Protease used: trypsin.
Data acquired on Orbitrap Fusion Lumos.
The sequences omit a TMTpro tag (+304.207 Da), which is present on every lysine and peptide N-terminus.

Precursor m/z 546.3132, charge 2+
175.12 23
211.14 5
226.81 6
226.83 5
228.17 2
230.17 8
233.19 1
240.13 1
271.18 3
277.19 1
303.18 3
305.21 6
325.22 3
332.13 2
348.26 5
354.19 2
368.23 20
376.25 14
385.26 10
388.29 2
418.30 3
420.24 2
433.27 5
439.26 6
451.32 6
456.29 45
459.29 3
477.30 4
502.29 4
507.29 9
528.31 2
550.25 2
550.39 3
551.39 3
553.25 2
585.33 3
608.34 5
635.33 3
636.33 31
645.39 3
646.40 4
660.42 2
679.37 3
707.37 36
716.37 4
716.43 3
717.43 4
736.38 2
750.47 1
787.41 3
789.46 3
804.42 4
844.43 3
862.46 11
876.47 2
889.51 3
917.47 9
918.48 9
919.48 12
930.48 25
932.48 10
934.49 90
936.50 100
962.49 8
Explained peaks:
175.12 y1+
271.18 y2-NH3+
305.21 tag ion
332.13 int. MEA
348.26 a1+
368.23 y3-NH3+
376.25 b1+
385.26 y3+
439.26 y4-NH3+
456.29 y4+
507.29 b2+
585.33 y5+
608.34 a3+
636.33 b3+
679.37 a4+
707.37 b4+
716.37 y6+
804.42 b5+
Possible sequences:
* AMEAPLR 0.99
Elemental formula: C41[13C]7H83N11[15N]2O13S | Monoisotopic mass: 1090.6130 Da | Precursor mass error: -1.0 ppm | Matched intensity: 37% | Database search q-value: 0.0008 | Residues the ladder does not order: none